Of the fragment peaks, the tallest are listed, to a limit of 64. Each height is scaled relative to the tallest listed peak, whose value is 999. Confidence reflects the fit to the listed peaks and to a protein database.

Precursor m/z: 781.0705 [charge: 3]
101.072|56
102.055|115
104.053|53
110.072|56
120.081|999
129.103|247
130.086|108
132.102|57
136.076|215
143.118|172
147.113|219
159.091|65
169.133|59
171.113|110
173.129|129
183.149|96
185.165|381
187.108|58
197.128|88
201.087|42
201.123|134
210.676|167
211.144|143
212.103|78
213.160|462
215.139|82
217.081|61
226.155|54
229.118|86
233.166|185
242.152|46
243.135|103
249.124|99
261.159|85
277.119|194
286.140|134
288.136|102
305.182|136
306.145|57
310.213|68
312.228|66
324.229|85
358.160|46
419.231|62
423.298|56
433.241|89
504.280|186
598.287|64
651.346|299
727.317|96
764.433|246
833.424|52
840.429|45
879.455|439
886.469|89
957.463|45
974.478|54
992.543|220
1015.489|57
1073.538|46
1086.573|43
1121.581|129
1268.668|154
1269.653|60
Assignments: 147.113 (y1+ +K), 305.182 (y3+ +GT), 433.241 (y4+ +Q), 504.280 (y5+ +A), 651.346 (y6+ +F), 764.433 (y7+ +L), 879.455 (y8+ +D), 992.543 (y9+ +I), 1121.581 (y10+ +E), 1015.489 (y18++), 213.160 (b2+ +LV), 312.228 (b3+ +V), 974.478 (b9+), 1073.538 (b10+ +V), 129.103 (y1-H2O+), 130.086 (y1-NH3+), 185.165 (a2+), 201.123 (int(ID-CO)), 215.139 (int(EI-CO)), 229.118 (int(ID)), 233.166 (int(LF-CO)), 243.135 (int(EI)), 249.124 (int(FE-CO)), 261.159 (int(LF)), 277.119 (int(FE)), 358.160 (int(EID)), 101.072 (Q immonium), 102.055 (E immonium), 104.053 (M immonium), 120.081 (F immonium), 159.091 (W immonium)
Candidate peptides:
1. LVVW[Trp->Kynurenin]NGPM[Oxidation]GVFEIDLFAQGTK (prob. 0.80)
2. something unlisted (prob. 0.20)

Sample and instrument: The sample originates from Bacillus subtilis subsp. subtilis str. 168. The study maps protein–protein interactions in Bacillus subtilis by combining in-cell crosslinking MS, co-fractionation MS and AlphaFold-Multimer structure prediction. In this co-fractionation dataset, lysates of cells crosslinked in vivo with DSSO and of untreated cells (three replicates each) were separated by size exclusion chromatography and fractions analysed by label-free LC-MS/MS to compare co-elution profiles. The peptides come from proteins digested with trypsin. Instrument of acquisition: Q Exactive.